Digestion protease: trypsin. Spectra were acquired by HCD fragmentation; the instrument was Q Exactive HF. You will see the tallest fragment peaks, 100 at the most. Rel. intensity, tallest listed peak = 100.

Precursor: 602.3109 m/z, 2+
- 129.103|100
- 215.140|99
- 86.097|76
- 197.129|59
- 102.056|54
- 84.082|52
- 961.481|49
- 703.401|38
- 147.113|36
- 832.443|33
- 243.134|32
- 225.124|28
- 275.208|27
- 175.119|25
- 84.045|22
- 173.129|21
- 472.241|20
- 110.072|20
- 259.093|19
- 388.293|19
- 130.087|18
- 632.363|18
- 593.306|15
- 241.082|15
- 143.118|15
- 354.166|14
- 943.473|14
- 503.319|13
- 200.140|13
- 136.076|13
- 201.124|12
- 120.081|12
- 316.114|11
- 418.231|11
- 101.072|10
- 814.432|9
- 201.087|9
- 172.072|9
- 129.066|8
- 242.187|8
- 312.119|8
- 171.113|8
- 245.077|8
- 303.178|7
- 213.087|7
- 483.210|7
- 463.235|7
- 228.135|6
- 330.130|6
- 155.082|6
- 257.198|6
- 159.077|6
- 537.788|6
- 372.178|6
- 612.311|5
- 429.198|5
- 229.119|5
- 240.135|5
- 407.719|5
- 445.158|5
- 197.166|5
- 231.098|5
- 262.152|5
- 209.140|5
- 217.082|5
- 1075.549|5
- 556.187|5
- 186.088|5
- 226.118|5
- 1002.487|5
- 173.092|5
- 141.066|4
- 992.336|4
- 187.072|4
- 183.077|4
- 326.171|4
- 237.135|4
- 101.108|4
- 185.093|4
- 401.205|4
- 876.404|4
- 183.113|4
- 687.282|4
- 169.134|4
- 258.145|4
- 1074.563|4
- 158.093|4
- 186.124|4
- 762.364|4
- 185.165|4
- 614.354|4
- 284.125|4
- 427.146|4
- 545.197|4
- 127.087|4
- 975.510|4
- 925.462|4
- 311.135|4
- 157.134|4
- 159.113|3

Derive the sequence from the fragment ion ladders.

Precursor at m/z 602.3109 and 2+, hence neutral mass 1202.607 Da.

y ladder as read from the C-terminus, with water plus a proton (19.018) as the base:
y1 147.113: +128.095 = K
y2 275.208: +128.095 = K
y3 388.293: +113.085 = L/I
y4 503.319: +115.026 = D
y5 632.363: +129.044 = E
y6 703.401: +71.038 = A
y7 832.443: +129.042 = E
y8 961.481: +129.038 = E
y9 1074.563: +113.082 = L/I
Gap from the last y ion to MH+: 129.05 = E

b ladder, starting at 1.007 for a proton, read from the N-terminus:
b2 243.134: +242.127 = a gap that could be E + L/I, or K + N
b3 372.178: +129.044 = E

The match is ELEEAEDIKK (calculated mass 1202.603 Da). Telling L from I takes more than these masses.

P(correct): 0.99
What each peak is: y1 147.11; y2 275.21; y3 388.29; y4 503.32; y5 632.36; y6 703.40; y7 832.44; y8 961.48; y9 1074.56; y9^2 537.79; b2 243.13; b3 372.18; y1-18 129.10; y1-17 130.09; y2-18 257.20; y5-18 614.35; y7-18 814.43; y7-18^2 407.72; y8-18 943.47; y8-18^2 472.24; b2-18 225.12; b3-18 354.17; b4-18 483.21; a1 102.06; a2 215.14; precursor-18^2 593.31; int EA-28 173.09; int EA-18 183.08; int EA 201.09; int DI-28 201.12; int ED-28 217.08; int DI 229.12; int EE-28 231.10; int EE-18 241.08; int IK 242.19; int ED 245.08; int EE 259.09; int EEA-18 312.12; int AED 316.11; int EEA 330.13; int AEDI 429.20; int EAED 445.16; Imm-E-18 84.05; Imm-K-17 84.08; Imm-L/I 86.10; Imm-K 101.11